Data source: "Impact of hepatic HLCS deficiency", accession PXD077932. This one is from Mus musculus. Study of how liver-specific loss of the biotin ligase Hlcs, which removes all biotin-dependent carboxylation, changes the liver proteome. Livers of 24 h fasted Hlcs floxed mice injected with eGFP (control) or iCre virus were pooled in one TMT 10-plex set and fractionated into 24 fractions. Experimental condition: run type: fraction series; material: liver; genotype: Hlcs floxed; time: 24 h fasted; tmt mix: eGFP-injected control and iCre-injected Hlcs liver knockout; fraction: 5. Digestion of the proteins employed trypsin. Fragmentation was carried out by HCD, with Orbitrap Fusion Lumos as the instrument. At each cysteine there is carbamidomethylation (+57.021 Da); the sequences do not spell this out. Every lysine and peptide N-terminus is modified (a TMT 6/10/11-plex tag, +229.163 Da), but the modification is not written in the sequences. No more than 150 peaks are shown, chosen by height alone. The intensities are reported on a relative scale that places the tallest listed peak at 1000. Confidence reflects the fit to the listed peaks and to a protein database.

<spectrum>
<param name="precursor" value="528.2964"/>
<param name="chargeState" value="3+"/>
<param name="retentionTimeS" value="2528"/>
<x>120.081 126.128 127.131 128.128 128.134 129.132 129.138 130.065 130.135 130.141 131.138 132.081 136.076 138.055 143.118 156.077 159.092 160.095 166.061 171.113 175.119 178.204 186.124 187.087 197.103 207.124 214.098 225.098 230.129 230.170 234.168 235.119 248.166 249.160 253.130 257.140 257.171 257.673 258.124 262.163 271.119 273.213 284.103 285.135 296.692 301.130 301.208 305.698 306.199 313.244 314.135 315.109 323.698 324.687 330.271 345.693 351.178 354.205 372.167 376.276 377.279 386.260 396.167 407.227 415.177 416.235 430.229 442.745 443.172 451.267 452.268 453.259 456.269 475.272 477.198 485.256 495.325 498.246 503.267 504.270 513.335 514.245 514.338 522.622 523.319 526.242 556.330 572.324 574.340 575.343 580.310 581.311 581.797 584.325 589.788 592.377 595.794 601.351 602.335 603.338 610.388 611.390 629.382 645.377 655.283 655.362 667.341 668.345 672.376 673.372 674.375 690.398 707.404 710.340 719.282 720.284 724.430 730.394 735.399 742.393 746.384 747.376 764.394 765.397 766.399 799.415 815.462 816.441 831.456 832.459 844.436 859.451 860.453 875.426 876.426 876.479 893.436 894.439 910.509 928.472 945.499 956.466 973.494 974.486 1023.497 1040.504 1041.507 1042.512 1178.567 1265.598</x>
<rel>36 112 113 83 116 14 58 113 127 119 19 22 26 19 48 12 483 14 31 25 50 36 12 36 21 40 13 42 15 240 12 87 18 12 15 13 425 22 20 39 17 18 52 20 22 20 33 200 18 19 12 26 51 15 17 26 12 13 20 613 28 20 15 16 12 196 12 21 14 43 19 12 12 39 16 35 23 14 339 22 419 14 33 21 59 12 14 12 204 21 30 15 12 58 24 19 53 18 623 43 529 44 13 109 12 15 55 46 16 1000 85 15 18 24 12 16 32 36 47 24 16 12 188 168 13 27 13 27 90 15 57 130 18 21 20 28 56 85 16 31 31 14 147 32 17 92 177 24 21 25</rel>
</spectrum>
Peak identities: [(376.28, "y1 +K"), (513.34, "y2 +H"), (257.17, "y2++"), (610.39, "y3 +P"), (305.70, "y3++"), (724.43, "y4 +N"), (910.51, "y5 +W"), (584.33, "y8++ +SVA"), (301.21, "b1 +A"), (416.24, "b2 +D"), (503.27, "b3 +S"), (602.34, "b4 +V"), (673.37, "b5 +A"), (859.45, "b6 +W"), (973.49, "b7 +N"), (495.33, "y2-H2O"), (592.38, "y3-H2O"), (707.40, "y4-NH3"), (354.21, "y4-NH3++"), (485.26, "b3-H2O"), (655.36, "b5-H2O"), (956.47, "b7-NH3"), (595.79, "b9-NH3++"), (273.21, "a1"), (475.27, "a3"), (574.34, "a4"), (645.38, "a5"), (831.46, "a6"), (945.50, "a7"), (522.62, "precursor-NH3+++"), (143.12, "internal VA-CO"), (171.11, "internal VA"), (207.12, "internal PH-CO"), (230.13, "internal AW-CO"), (235.12, "internal PH"), (258.12, "internal AW"), (301.13, "internal WN"), (372.17, "internal AWN"), (159.09, "immonium W"), (230.17, "whole tag"), (126.13, "reporter"), (127.13, "reporter"), (128.13, "reporter"), (128.13, "reporter"), (129.13, "reporter"), (129.14, "reporter"), (130.14, "reporter"), (130.14, "reporter"), (131.14, "reporter"), (160.10, "immonium W isotope"), (257.67, "y2++ isotope"), (306.20, "y3++ isotope"), (377.28, "y1 isotope"), (504.27, "b3 isotope"), (514.34, "y2 isotope"), (575.34, "a4 isotope"), (603.34, "b4 isotope"), (611.39, "y3 isotope"), (674.38, "b5 isotope"), (832.46, "a6 isotope"), (860.45, "b6 isotope")]
Best hit: ADSVAWNPHK (99%)
Modified residues: only the fixed ones
Calculated monoisotopic mass: 1581.8669 Da
Bond coverage: 9 of 9
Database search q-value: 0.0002
Stretches of unproven order: none